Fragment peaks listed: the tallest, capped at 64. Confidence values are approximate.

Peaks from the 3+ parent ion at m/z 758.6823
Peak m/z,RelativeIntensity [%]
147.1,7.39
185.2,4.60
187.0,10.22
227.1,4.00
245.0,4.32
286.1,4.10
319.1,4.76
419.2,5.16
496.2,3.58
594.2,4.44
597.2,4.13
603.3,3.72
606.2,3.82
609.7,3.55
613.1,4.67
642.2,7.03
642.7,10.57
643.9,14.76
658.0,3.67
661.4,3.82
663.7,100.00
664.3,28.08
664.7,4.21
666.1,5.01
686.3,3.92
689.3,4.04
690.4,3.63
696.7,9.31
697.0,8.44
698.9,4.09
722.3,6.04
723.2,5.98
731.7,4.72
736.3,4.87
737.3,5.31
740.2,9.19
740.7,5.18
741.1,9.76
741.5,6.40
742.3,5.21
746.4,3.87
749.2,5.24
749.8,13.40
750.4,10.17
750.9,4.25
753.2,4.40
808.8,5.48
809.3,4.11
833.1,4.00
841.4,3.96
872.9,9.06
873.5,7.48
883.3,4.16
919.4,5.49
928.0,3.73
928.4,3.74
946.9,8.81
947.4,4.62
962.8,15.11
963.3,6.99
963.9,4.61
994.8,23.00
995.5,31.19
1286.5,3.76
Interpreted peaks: {"919.4": "y7", "872.9": "y15++", "994.8": "y17++", "663.7": "y17+++", "696.7": "y18+++", "187.0": "b2", "286.1": "b3", "642.7": "b12++"}
Peptide candidates:
1) GEVPM[+15.9949]EGNLLEVAC[+57.0215]HC[+57.0215]SSLR (prob. 0.90)
Chemical formula: C92H152N28O33S3
Monoisotopic mass: 2273.0239 Da
Error: +0.5 ppm
Share of listed intensity explained: 32%
Backbone bonds with an ion: 5 of 19
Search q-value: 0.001
From protein: Supervillin (Svil, Q8K4L3)
Protein positions: 1844-1863
Species: Mus musculus
Measured neutral mass: 2273.025 Da
Stretches of unproven order: G1-E2, P4-M5, E6-V12, C14-R20

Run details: The material is from Mus musculus. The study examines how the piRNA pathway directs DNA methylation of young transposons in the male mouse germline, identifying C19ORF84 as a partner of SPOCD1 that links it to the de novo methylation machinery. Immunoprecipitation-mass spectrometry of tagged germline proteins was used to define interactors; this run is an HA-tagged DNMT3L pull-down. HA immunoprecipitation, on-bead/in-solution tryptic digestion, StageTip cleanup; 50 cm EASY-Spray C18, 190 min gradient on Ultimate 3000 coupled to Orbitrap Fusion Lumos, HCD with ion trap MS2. enzyme=trypsin. For these measurements the instrument was Orbitrap Fusion Lumos and fragmentation was done by HCD. Fragments were measured at unit resolution, so match them within 0.5 m/z.